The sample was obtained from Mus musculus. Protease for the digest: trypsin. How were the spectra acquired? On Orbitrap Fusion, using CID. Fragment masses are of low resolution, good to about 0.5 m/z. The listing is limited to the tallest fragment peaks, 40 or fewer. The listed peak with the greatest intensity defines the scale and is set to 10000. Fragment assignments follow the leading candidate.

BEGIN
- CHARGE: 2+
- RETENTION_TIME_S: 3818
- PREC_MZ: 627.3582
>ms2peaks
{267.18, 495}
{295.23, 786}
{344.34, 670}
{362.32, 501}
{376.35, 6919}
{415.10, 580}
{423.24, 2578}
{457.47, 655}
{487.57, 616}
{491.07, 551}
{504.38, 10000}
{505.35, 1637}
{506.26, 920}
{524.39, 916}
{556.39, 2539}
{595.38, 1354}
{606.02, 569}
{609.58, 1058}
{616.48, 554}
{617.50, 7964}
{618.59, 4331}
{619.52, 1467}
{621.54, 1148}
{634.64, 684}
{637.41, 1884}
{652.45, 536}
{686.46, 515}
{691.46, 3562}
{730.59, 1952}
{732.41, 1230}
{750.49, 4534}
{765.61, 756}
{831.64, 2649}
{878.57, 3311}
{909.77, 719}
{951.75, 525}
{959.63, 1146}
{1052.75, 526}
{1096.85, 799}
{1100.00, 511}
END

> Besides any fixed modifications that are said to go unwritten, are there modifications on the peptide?
The answer is yes: oxidation on M1 and a TMT 6/10/11-plex tag on K8.

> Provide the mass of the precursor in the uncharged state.
1252.702 Da = 2 × (m/z − 1.00728).

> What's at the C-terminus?
K, lysine.

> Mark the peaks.
- 376.35: y1 +K(tmt)
- 504.38: y2 +Q
- 617.50: y3 +I
- 730.59: y4 +L
- 831.64: y5 +T
- 959.63: y6 +Q
- 295.23: b2 +M(ox)F
- 423.24: b3 +Q
- 524.39: b4 +T
- 637.41: b5 +L
- 750.49: b6 +I
- 878.57: b7 +Q
- 732.41: b6-H2O
- 267.18: a2
- 505.35: y2 iso1

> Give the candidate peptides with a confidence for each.
M(ox)FQTLIQK(tmt) (99%)

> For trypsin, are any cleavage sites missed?
None present.

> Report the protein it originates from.
ATP synthase F(0) complex subunit j, mitochondrial (Atp5mj, P56379), residues 1 to 8.